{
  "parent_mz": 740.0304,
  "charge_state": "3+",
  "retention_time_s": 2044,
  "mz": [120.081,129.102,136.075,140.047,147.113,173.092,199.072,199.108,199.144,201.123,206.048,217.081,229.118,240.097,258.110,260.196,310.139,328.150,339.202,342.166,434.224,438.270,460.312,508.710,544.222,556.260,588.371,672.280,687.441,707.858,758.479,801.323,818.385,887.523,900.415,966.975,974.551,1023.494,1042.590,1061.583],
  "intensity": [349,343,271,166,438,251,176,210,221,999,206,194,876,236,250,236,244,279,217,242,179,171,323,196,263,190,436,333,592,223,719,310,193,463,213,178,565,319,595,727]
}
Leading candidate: VEPTESEQEQSSEAVQTVLK
Estimated probability: 99%
PTMs: none; Calculated mass: 2217.0649 Da; Precursor error: +2.0 ppm; Matched intensity: 67%; Bond coverage: 11 of 19; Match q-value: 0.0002; Measured neutral mass: 2217.069 Da
Fragment assignments:
ion	m/z
a2	201.123
b2	229.118
y10	1061.583
y7	758.479
y6	687.441
y9	974.551
y8	887.523
y1	147.113
y5	588.371
y1-H2O	129.102
internal PTESEQ	672.280
y4	460.312
internal EPT	328.150
internal PTESE	544.222
internal EQ	258.110
internal EPT-H2O	310.139
internal EQ-H2O	240.097
y2	260.196
internal PT	199.108
internal ES	217.081
b5	556.260
internal ES-H2O	199.072

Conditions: Digestion was done with trypsin. Which fragmentation method? HCD.